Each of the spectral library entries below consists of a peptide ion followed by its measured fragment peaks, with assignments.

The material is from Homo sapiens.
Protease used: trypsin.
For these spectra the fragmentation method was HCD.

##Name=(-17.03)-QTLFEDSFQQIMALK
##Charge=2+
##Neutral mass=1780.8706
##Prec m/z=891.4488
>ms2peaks
[101.071,0.034] [imm(Q)] [102.068,0.161] [103.055,0.032] [110.071,0.031] [117.091,0.065] [120.081,1.000] [imm(F)] [124.081,0.144] [129.102,0.098] [y1-H2O]
[130.087,0.160] [y1-NH3] [131.070,0.044] [133.086,0.397] [136.076,0.062] [146.094,0.092] [147.113,0.305] [y1] [151.984,0.031] [155.099,0.043]
[175.119,0.059] [177.112,0.168] [197.128,0.033] [internal-TL-H2O] [199.125,0.029] [215.139,0.046] [internal-TL] [221.138,0.042] [233.165,0.069] [internal-LF-CO] [249.123,0.076] [internal-FE-CO]
[257.125,0.031] [internal-QQ] [260.197,0.213] [y2] [261.160,0.049] [internal-LF] [277.118,0.315] [internal-FE] [280.165,0.095] [308.161,0.173] [b3-H2O] [316.168,0.030] [internal-IMA] [326.171,0.172] [b3]
[331.234,0.261] [y3] [374.134,0.034] [internal-FED-H2O] [390.202,0.042] [internal-LFE] [392.145,0.107] [internal-FED] [404.193,0.029] [internal-FQQ] [445.246,0.127] [y4-NH3] [461.167,0.045] [462.275,0.308] [y4]
[473.240,0.223] [b4] [479.179,0.039] [internal-FEDS] [484.220,0.027] [575.361,0.100] [y5] [602.283,0.075] [b5] [686.393,0.038] [y6-NH3] [703.420,0.091] [y6] [704.414,0.029]
[707.384,0.026] [717.301,0.032] [786.326,0.051] [b7-H2O] [804.343,0.068] [b7] [814.452,0.061] [y7-NH3] [831.476,0.111] [y7] [885.517,0.026] [933.398,0.030] [b8-H2O]
[978.546,0.103] [y8] [1049.524,0.028] [1065.576,0.114] [y9] [1180.599,0.200] [y10] [1182.589,0.028] [1207.530,0.030] [b10] [1291.607,0.027] [1309.648,0.112] [y11]
Confidence: almost certain, 99%